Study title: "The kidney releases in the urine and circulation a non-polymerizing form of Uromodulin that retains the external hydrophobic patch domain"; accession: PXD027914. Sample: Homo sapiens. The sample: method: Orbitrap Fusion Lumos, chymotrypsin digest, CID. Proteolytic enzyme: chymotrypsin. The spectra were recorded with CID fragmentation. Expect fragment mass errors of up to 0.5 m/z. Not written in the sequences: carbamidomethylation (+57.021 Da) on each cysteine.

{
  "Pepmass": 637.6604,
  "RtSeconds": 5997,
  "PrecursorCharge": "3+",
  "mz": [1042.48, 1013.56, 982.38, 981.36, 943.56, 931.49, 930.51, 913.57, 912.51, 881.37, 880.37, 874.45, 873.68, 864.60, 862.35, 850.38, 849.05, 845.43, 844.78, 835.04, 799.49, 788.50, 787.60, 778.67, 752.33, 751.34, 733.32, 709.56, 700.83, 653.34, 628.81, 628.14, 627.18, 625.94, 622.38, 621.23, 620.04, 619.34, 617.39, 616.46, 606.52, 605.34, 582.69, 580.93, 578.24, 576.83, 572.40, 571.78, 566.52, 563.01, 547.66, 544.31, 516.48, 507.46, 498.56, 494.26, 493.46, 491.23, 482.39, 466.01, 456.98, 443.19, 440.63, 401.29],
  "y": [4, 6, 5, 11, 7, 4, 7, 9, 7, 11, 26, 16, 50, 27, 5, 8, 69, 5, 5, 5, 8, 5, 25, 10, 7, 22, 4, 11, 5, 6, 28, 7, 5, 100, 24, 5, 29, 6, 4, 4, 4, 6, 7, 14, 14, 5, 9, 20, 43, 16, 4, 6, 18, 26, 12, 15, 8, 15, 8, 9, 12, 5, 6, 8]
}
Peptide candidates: {"EILHLPNLTEEQRN[Deamidated]GF": "95%"}
Mods: deamidation on N14; Elemental formula: C84H131N23O28; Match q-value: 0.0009; Precursor neutral mass: 1909.959 Da
Interpreted peaks: 456.98 is b8-H2O^2, 466.01 is b8^2, 491.23 is y8^2, 494.26 is y4, 507.46 is b9-H2O^2, 516.48 is b9^2, 571.78 is b10-H2O^2, 580.93 is b10^2, 622.38 is y5, 653.34 is y11^2, 709.56 is b12^2, 733.32 is y6-H2O, 751.34 is y6, 752.33 is y6 iso1, 778.67 is y13^2 or b13-H2O^2, 787.60 is b13^2, 799.49 is b7-H2O, 835.04 is y14^2, 862.35 is y7-H2O, 864.60 is b15-H2O^2, 873.68 is b15^2, 880.37 is y7, 881.37 is y7 iso1, 912.51 is b8-H2O, 930.51 is b8, 931.49 is b8 iso1, 981.36 is y8, 982.38 is y8 iso1, 1013.56 is b9-H2O